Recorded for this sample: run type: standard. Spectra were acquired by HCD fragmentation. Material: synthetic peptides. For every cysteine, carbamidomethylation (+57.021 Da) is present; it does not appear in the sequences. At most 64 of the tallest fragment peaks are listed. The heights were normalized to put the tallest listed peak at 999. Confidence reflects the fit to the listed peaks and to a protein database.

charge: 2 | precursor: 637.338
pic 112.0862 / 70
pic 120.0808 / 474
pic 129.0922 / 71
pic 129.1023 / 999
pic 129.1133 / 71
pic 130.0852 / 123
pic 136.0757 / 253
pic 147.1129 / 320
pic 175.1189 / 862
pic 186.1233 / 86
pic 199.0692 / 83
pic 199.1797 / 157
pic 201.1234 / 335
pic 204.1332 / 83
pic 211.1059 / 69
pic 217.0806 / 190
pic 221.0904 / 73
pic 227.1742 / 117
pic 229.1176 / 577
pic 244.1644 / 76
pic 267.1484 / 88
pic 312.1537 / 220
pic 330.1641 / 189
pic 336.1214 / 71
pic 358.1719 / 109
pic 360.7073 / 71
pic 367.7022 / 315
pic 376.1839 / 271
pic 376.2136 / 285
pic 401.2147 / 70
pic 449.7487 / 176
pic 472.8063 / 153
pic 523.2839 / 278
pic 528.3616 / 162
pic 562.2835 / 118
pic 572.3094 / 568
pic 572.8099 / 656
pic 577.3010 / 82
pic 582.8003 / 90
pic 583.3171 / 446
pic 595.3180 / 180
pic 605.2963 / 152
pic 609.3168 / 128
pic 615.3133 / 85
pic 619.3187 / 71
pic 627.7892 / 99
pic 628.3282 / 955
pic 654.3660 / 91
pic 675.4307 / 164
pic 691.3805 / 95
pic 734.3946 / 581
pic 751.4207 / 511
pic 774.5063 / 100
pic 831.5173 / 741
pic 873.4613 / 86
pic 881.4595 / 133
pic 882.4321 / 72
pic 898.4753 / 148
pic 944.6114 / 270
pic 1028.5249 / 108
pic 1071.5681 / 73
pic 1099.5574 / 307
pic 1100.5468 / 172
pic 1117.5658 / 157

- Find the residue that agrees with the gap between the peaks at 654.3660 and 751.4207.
  The interval measures 97.0547 and matches proline (P), residue mass 97.0528.

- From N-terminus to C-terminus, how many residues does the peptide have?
  Residue count: 10.

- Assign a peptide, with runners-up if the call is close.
  EVFFPPRPER - 0.99

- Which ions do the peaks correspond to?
  112.09 immonium R-NH3; 120.08 immonium F; 129.11 immonium R; 175.12 y1; 201.12 a2; 211.11 b2-H2O; 229.12 b2; 358.17 b3-H2O; 367.70 y6-NH3^2+; 376.18 b3; 376.21 y6^2+; 401.21 y3; 449.75 y7^2+; 523.28 y8^2+; 572.81 y9^2+; 628.33 prec-H2O^2+; 654.37 y5; 734.39 y6-NH3; 751.42 y6; 873.46 b7; 881.46 y7-NH3; 1028.52 y8-NH3; 1071.57 a9; 1099.56 b9

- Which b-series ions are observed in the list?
  b2, b3, b7 and b9.

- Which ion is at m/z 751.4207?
  The ion observed at m/z 751.4207 is y6. It represents the last 6 residues (PPRPER), charge 1+.